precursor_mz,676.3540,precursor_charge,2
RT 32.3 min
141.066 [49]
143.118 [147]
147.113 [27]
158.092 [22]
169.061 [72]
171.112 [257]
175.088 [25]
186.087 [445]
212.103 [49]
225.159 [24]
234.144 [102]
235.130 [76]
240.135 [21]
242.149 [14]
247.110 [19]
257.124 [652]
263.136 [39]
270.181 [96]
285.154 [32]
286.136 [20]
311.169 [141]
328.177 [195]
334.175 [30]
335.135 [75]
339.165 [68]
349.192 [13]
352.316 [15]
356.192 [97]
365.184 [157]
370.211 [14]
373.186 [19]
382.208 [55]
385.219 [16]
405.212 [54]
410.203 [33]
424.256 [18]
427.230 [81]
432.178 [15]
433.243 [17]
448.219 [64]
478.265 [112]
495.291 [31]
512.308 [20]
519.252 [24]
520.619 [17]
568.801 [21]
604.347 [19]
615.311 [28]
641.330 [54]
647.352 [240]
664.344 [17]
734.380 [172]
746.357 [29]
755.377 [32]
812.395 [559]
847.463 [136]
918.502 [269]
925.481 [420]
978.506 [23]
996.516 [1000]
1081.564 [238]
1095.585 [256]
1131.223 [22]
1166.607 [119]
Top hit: ANAVALGNYLMSK
Confidence in the match: secure, 99%
Next best: none close
Elemental formula: C59H98N16O18S
Calculated mass: 1350.6966 Da
Intensity explained: 66%
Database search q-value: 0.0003
Neutral mass: 1350.693 Da
Residues whose order the peaks leave open: A1-N2
Peak annotations:
y9	996.516
b3	257.124
y7	812.395
b2	186.087
y8	925.481
AV internal	171.112
y10	1095.585
y3	365.184
AV-28 internal	143.118
y4	478.265
y2	234.144
b4	356.192
b5	427.230
GNY internal	335.135
b2-17	169.061
b4-17	339.165
LGNY internal	448.219
y5	641.330
b5-17	410.203
NAV internal	285.154
y6	755.377
y1	147.113
y9-18	978.506
a2	158.092
AVA internal	242.149

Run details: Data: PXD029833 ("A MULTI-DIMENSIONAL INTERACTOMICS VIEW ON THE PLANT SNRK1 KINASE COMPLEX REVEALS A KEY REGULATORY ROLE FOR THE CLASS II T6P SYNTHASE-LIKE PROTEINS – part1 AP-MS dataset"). Taxonomy: Arabidopsis thaliana. Digestion was done with trypsin.